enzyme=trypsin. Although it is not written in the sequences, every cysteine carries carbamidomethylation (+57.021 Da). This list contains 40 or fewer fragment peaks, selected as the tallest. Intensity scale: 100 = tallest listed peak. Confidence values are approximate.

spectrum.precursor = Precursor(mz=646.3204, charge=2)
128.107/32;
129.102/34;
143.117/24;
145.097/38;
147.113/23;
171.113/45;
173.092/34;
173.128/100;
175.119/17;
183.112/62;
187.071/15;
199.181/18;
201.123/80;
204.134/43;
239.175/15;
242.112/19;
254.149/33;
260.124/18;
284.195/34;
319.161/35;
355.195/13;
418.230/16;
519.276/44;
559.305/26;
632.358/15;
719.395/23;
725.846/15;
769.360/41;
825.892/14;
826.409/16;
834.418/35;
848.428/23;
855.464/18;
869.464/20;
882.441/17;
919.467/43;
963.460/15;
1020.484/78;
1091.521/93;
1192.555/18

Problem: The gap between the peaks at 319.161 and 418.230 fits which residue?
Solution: Gap 99.069: valine (V), residue mass 99.068.

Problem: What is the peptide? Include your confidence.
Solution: VTAGEDSITVDGK (0.99)

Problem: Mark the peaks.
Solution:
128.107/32 unknown;
129.102/34 y1-H2O;
143.117/24 unknown;
145.097/38 int TA-CO;
147.113/23 y1;
171.113/45 unknown;
173.092/34 int TA;
173.128/100 a2;
175.119/17 unknown;
183.112/62 b2-H2O;
187.071/15 int GE;
199.181/18 unknown;
201.123/80 b2;
204.134/43 y2;
239.175/15 unknown;
242.112/19 unknown;
254.149/33 b3-H2O;
260.124/18 unknown;
284.195/34 unknown;
319.161/35 y3;
355.195/13 unknown;
418.230/16 y4;
519.276/44 y5;
559.305/26 unknown;
632.358/15 y6;
719.395/23 y7;
725.846/15 unknown;
769.360/41 unknown;
825.892/14 unknown;
826.409/16 unknown;
834.418/35 y8;
848.428/23 unknown;
855.464/18 unknown;
869.464/20 unknown;
882.441/17 unknown;
919.467/43 unknown;
963.460/15 y9;
1020.484/78 y10;
1091.521/93 y11;
1192.555/18 unknown